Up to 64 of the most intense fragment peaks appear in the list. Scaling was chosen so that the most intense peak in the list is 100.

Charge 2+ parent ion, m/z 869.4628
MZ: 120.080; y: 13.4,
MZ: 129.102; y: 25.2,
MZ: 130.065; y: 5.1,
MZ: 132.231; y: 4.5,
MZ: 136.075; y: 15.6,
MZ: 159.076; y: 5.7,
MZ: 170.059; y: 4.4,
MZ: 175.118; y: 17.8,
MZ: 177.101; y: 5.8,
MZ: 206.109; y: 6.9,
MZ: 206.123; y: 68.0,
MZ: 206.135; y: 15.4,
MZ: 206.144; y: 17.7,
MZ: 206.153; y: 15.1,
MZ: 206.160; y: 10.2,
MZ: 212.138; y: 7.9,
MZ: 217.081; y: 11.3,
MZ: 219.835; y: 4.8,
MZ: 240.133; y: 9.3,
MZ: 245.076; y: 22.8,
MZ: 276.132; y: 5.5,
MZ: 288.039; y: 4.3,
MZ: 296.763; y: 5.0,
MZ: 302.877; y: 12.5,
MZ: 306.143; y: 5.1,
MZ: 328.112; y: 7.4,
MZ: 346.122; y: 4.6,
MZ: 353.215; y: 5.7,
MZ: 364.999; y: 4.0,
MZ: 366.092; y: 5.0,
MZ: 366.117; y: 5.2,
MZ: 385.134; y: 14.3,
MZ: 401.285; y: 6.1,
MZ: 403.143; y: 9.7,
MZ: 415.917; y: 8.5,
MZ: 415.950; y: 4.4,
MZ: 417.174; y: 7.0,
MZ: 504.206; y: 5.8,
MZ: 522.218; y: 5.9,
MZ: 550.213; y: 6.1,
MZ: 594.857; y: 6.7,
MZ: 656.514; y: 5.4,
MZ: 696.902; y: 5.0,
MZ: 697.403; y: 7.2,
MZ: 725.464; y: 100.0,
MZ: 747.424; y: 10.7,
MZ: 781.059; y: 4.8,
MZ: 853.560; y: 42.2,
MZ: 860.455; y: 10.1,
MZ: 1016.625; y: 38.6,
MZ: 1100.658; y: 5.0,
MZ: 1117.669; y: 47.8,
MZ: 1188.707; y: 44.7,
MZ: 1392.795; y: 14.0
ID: DETGFATYKPQVIIR, almost certain, 99%
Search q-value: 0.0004
Source protein: Laminin subunit alpha-2 (Lama2, Q60675)
Residues: 1259-1273
Protein's organism: Mus musculus
Observed mass: 1736.911 Da
Assignments:
ion	m/z
y_6+	725.464
y_9+	1117.669
y_10+	1188.707
y_7+	853.560
y_8+	1016.625
b_2+	245.076
y_1+	175.118
immonium Y	136.075
b_4-H2O+	385.134
y_12+	1392.795
immonium F	120.080
a_2+	217.081
y_13++	747.424
prec-H2O++	860.455
b_4+	403.143
b_3-H2O+	328.112
y_12++ iso1	697.403
y_10++	594.857
b_5+	550.213
y_3+	401.285
a_5+	522.218
int(TG)	159.076
int(GFA)	276.132
int(TGF)	306.143
y_12++	696.902
b_3+	346.122

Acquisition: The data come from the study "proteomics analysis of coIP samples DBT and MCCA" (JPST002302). Species sampled: Mus musculus. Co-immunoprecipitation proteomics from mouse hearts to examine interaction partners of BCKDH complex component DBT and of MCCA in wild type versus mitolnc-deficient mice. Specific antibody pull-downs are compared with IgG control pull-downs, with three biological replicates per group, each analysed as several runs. Experimental condition: treatment: anti-DBT antibody pull-down. The digestion used trypsin. Fragmentation was carried out by HCD, with Q Exactive as the instrument.